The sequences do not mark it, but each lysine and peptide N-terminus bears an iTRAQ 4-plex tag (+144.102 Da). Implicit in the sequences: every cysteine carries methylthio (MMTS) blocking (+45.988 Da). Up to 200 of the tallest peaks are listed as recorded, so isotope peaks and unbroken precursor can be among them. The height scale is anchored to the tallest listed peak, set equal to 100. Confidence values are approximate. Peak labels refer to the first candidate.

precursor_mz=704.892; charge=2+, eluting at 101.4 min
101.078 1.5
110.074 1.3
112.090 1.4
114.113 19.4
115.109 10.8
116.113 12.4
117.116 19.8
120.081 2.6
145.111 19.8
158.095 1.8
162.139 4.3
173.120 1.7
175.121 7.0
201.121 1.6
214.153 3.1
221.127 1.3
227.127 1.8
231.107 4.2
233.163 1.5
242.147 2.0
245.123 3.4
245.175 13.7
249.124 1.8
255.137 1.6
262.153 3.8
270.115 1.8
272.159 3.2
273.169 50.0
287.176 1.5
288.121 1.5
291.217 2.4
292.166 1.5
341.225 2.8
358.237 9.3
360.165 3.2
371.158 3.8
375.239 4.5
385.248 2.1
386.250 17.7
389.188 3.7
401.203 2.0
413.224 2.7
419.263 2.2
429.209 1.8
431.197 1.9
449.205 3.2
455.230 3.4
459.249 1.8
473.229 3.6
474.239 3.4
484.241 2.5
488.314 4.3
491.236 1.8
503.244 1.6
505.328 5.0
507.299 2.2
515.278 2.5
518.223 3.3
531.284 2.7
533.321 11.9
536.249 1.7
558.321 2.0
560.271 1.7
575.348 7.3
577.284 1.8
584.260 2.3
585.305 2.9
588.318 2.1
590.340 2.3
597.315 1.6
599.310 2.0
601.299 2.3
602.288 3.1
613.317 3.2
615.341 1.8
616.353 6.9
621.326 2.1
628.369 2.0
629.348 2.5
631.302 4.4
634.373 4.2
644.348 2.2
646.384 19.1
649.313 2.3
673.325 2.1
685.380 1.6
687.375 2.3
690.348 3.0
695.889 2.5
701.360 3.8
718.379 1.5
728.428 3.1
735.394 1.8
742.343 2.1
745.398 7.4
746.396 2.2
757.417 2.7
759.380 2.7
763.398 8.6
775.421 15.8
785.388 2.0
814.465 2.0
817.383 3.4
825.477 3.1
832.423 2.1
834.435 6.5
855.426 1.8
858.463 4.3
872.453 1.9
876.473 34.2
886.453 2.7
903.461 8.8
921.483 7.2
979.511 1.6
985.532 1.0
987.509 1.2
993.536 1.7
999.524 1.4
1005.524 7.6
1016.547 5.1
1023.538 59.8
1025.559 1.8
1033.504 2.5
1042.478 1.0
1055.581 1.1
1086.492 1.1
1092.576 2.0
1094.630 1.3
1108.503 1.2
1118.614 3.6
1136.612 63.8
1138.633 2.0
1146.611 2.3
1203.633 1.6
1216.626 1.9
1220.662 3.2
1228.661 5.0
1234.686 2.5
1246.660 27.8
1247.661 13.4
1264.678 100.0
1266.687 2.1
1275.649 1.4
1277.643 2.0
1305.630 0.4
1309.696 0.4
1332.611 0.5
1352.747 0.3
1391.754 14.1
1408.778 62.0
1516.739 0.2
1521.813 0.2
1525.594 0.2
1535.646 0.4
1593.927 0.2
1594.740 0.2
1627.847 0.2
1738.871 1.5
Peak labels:
mz,ion
175.121,y1
262.153,y2
375.239,y3
488.314,y4
575.348,y5
646.384,y6
775.421,y7
876.473,y8
1023.538,y9
1136.612,y10
273.169,b1
386.250,b2
533.321,b3
634.373,b4
763.398,b5
834.435,b6
921.483,b7
1234.686,b10
158.095,y1-NH3
245.123,y2-NH3
558.321,y5-NH3
628.369,y6-H2O
629.348,y6-NH3
757.417,y7-H2O
858.463,y8-H2O
1005.524,y9-H2O
1118.614,y10-H2O
616.353,b4-H2O
745.398,b5-H2O
903.461,b7-H2O
1016.547,b8-H2O
245.175,a1
505.328,a3
695.889,parent-H2O²⁺
1408.778,parent
201.121,int SL
221.127,int FT-CO
249.124,int FT
272.159,int ASL
401.203,int EASL
120.081,imm F
114.113,reporter
115.109,reporter
116.113,reporter
117.116,reporter
746.396,b5-H2O M+1
Possible peptides:
1) QIFTEASLLSR | 0.99
Mods: only the fixed ones
Share of listed intensity explained: 58%
Cleavages seen: 10 of 10
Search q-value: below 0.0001
From protein: ABC transporter substrate-binding protein (DN052_00915, A0A2W1K4U5)
Location: 188-198
Species: Acidithiobacillus ferrooxidans
Precursor neutral mass: 1407.769 Da

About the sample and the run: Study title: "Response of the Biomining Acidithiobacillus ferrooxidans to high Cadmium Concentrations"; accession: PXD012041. This sample is of Acidithiobacillus ferrooxidans ATCC 53993 origin. The study asks how the biomining acidophile Acidithiobacillus ferrooxidans ATCC 53993 copes with high cadmium concentrations. Cells grown without cadmium, cells adapted to 100 mM CdSO4 and cells given a 60 min shock in 75 mM CdSO4 were compared by iTRAQ 4-plex quantitative proteomics. The three labelled samples were pooled into one mix, which was injected three times as technical replicates. Sample details: strain: ATCC 53993; material: cells; itraq mix: control (114), adapted to 100 mM CdSO4 (115), 60 min shock in 75 mM CdSO4 (116). Cleaved with trypsin. Acquisition was done on TripleTOF 5600.